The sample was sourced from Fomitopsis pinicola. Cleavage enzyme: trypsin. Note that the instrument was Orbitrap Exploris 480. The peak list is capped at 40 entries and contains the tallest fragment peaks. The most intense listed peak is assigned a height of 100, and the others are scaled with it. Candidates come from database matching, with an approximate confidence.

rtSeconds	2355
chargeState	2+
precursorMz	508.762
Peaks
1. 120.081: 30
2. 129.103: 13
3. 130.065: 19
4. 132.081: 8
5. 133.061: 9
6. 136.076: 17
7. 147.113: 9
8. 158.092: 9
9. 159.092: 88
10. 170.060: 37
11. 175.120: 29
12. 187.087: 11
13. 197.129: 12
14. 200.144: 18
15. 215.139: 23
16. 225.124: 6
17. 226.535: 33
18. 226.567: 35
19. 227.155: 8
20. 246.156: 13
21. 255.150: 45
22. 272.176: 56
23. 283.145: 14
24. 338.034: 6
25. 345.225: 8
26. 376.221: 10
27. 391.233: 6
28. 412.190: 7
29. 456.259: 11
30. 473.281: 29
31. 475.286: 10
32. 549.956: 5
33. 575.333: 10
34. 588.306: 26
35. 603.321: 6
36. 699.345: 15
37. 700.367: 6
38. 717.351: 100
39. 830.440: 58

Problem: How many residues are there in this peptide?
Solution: It has 8 residues.

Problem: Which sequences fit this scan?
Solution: WLEDQVAR 99%

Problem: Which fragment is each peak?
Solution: y1-NH3 (158.09); Imm-W (159.09); y1 (175.12); y2 (246.16); a2 (272.18); y3 (345.23); y4-NH3 (456.26); y4 (473.28); y5 (588.31); y6-H2O (699.35); y6 (717.35); y7 (830.44)